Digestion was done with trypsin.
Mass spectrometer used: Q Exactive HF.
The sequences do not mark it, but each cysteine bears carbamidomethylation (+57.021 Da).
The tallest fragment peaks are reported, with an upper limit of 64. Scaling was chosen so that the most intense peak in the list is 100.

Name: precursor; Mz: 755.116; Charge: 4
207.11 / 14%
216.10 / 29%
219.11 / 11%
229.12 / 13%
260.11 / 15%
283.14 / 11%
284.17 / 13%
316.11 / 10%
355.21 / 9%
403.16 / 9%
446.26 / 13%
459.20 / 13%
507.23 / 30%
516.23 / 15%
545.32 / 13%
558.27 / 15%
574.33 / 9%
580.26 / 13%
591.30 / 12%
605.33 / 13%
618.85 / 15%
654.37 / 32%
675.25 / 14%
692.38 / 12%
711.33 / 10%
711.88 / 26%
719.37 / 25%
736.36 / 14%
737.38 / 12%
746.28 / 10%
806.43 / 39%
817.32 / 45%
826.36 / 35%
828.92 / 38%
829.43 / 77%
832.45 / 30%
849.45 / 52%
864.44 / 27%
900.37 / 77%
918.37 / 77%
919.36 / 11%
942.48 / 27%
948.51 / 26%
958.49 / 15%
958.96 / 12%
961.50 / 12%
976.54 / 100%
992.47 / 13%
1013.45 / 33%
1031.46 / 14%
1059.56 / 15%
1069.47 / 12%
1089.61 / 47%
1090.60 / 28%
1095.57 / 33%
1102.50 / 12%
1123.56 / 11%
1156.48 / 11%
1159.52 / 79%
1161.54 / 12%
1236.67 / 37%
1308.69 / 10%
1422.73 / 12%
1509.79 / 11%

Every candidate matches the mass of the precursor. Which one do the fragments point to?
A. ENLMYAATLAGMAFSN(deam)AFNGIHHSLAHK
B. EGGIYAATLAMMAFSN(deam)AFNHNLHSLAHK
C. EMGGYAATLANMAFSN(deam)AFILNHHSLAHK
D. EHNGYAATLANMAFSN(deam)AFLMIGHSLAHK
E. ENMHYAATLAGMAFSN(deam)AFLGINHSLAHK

E fits best.

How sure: 98%
Interpreted peaks:
ion	m/z
a2	216.10
int AF	219.11
int AGM	260.11
y2	284.17
y3	355.21
b9-H2O^2	507.23
b9^2	516.23
y10^2	545.32
b11^2	580.26
y11^2	618.85
y12^2	654.37
b5	675.25
y6	692.38
y13^2	711.88
b6	746.28
y7	806.43
b7	817.32
y15^2	828.92
y16^2	864.44
b8-H2O	900.37
b8	918.37
y18^2	958.49
y9	976.54
b9-H2O	1013.45
b9	1031.46
y10	1089.61
b10	1102.50
b11	1159.52
y11	1236.67
y13	1422.73
y14	1509.79